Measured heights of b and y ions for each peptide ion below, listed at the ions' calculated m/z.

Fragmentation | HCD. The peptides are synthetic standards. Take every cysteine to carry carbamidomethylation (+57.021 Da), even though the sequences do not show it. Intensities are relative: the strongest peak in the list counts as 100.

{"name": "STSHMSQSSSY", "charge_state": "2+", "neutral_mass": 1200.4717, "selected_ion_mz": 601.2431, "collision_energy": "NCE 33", "peak_list": [[182.081, 100, "y1"], [189.087, 6, "b2"], [269.113, 87, "y2"], [356.145, 10, "y3"], [380.158, 3, "b7++"], [413.178, 28, "b4"], [423.674, 5, "b8++"], [443.177, 5, "y4"], [544.218, 36, "b5"], [571.236, 6, "y5"], [631.250, 26, "b6"], [658.268, 6, "y6"], [759.309, 42, "b7"], [846.341, 23, "b8"], [933.373, 14, "b9"], [1013.399, 7, "y9"], [1020.405, 10, "b10"]]}

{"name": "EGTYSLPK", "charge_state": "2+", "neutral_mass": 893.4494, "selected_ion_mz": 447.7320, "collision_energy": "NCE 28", "peak_list": [[147.113, 12, "y1"], [187.071, 3, "b2"], [244.166, 100, "y2"], [304.176, 5, "y5++"], [354.700, 4, "y6++"], [357.250, 22, "y3"], [444.282, 64, "y4"], [607.345, 24, "y5"], [708.393, 8, "y6"], [765.414, 5, "y7"]]}

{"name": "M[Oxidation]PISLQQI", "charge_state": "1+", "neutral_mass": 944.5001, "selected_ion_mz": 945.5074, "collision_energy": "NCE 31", "peak_list": [[132.102, 3, "y1"], [245.095, 43, "b2"], [260.160, 21, "y2"], [358.180, 100, "b3"], [388.219, 15, "y3"], [445.212, 33, "b4"], [501.303, 4, "y4"], [558.296, 16, "b5"], [588.335, 7, "y5"], [686.354, 19, "b6"], [798.472, 8, "y7"], [814.413, 11, "b7"]]}

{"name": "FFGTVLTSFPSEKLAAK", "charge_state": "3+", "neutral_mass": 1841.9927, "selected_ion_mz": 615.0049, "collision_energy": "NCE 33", "peak_list": [[147.113, 14, "y1"], [218.150, 10, "y2"], [289.187, 6, "y3"], [295.144, 23, "b2"], [352.166, 8, "b3"], [402.271, 8, "y4"], [422.250, 33, "y8++"], [453.213, 3, "b4"], [495.785, 9, "y9++"], [530.366, 9, "y5"], [539.301, 7, "y10++"], [552.282, 4, "b5"], [589.824, 15, "y11++"], [646.366, 17, "y12++"], [659.409, 4, "y6"], [665.366, 1, "b6"], [695.901, 5, "y13++"], [746.441, 15, "y7"], [766.413, 6, "b7"], [774.935, 18, "y15++"], [843.493, 100, "y8"], [848.469, 4, "y16++"], [853.445, 2, "b8"], [990.562, 23, "y9"], [1077.594, 33, "y10"], [1178.642, 37, "y11"], [1291.726, 12, "y12"]]}

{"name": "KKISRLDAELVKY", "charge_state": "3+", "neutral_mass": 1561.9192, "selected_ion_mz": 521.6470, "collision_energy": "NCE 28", "peak_list": [[129.102, 95, "b2++"], [182.081, 32, "y1"], [257.197, 4, "b2"], [310.176, 24, "y2"], [409.245, 2, "y3"], [421.266, 8, "b7++"], [521.306, 35, "b9++"], [522.329, 73, "y4"], [577.848, 57, "b10++"], [597.330, 6, "y10++"], [627.382, 100, "b11++"], [653.872, 35, "y11++"], [691.430, 13, "b12++"], [717.919, 37, "y12++"], [722.408, 3, "y6"], [1154.689, 7, "b10"], [1253.758, 4, "b11"]]}